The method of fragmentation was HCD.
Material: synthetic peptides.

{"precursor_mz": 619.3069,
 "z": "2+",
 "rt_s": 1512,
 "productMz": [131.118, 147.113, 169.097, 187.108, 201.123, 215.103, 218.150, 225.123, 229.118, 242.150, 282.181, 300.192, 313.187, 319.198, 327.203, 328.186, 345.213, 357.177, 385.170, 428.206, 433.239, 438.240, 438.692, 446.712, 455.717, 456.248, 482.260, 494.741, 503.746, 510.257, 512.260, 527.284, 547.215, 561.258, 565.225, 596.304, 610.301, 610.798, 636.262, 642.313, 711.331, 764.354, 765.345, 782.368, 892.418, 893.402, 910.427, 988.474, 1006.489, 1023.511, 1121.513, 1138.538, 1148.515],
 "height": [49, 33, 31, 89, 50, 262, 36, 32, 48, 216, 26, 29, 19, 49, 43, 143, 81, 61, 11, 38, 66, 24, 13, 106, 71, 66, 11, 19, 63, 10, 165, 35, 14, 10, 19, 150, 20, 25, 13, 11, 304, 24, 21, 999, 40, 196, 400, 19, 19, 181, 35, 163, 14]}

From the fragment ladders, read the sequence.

Charge 2+ and m/z 619.3069 put the neutral mass of the precursor at 1236.599 Da.

y ladder as read from the C-terminus, with water plus a proton (19.018) as the base:
y1 147.113: +128.095 = K
y2 218.150: +71.037 = A
y3 319.198: +101.048 = T
y4 433.239: +114.041 = N
y5 596.304: +163.065 = Y
y6 711.331: +115.027 = D
y7 782.368: +71.037 = A
y8 910.427: +128.059 = Q
y9 1023.511: +113.084 = L/I
y10 1138.538: +115.027 = D
Delta mass, final y ion to intact peptide (MH+): 99.07 = V

For the b series, read from the N-terminus and start from a proton (1.007):
b2 215.103: +214.096 = a gap consistent with D + V
b3 328.186: +113.083 = L/I
b4 456.248: +128.062 = Q
b5 527.284: +71.036 = A
b6 642.313: +115.029 = D

So the match is VDLQADYNTAK, and its mass works out to 1236.599 Da. These steps cannot tell L from I.

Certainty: secure
Fragment ions:
y1 +K: 147.113
y2 +A: 218.150
y3 +T: 319.198
y4 +N: 433.239
y5 +Y: 596.304
y6 +D: 711.331
y7 +A: 782.368
y8 +Q: 910.427
y8++: 455.717
y9 +L: 1023.511
y9++: 512.260
y10 +D: 1138.538
b2 +VD: 215.103
b3 +L: 328.186
b4 +Q: 456.248
b5 +A: 527.284
b6 +D: 642.313
y2-NH3: 201.123
y7-H2O: 764.354
y7-NH3: 765.345
y8-H2O: 892.418
y8-NH3: 893.402
y8-H2O++: 446.712
y9-NH3: 1006.489
y9-NH3++: 503.746
y10-NH3: 1121.513
y10-NH3++: 561.258
b5-NH3: 510.257
a2: 187.108
a3: 300.192
precursor-H2O++: 610.301
precursor-NH3++: 610.798
int(DL): 229.118
int(LQ): 242.150
int(LQA): 313.187
int(DLQ): 357.177